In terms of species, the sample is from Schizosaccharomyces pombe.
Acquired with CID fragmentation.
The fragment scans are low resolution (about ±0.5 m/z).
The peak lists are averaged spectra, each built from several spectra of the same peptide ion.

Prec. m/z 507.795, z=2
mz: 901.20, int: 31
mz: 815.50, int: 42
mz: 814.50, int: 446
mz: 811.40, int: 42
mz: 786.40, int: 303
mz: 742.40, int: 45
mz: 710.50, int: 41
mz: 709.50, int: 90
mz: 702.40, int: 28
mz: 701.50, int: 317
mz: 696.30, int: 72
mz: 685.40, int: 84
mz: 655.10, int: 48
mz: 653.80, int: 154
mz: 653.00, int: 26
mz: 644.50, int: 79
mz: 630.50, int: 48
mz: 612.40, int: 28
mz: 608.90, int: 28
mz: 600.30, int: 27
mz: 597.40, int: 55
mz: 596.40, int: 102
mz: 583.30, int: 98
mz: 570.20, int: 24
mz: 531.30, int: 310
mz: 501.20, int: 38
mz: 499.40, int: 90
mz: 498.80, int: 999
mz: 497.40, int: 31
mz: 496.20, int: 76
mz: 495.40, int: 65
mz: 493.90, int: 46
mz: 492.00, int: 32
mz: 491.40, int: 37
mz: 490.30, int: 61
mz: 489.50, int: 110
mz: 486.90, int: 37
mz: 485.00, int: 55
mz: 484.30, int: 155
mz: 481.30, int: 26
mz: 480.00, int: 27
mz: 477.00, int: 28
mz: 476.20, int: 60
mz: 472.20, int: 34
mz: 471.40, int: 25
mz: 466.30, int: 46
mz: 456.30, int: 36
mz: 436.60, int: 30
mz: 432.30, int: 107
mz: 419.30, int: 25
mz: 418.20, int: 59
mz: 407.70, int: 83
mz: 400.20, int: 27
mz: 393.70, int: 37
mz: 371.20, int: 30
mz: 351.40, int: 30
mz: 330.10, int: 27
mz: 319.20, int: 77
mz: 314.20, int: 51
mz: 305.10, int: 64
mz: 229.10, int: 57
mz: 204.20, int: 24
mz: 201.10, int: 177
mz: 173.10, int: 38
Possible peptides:
1. AELGIVIDGK, 99%
Theoretical neutral mass: 1013.5757 Da
Intensity explained: 57%
Protein match: Twinfilin (twf1, O94399)
Protein positions: 276-285
Species: Schizosaccharomyces pombe
Order not fixed by the main ion series: A1-E2, G9-K10
Peak annotations:
mz,ion
173.10,a2+
201.10,b2+
204.20,y2+
314.20,b3+
319.20,y3+
371.20,b4+
407.70,y8++
432.30,y4+
456.30,a5+
466.30,b5-H2O+
484.30,b5+
498.80,precursor-H2O++
531.30,y5+
583.30,b6+
644.50,y6+
701.50,y7+
702.40,y7+ iso1
811.40,b8+
814.50,y8+
815.50,y8+ iso1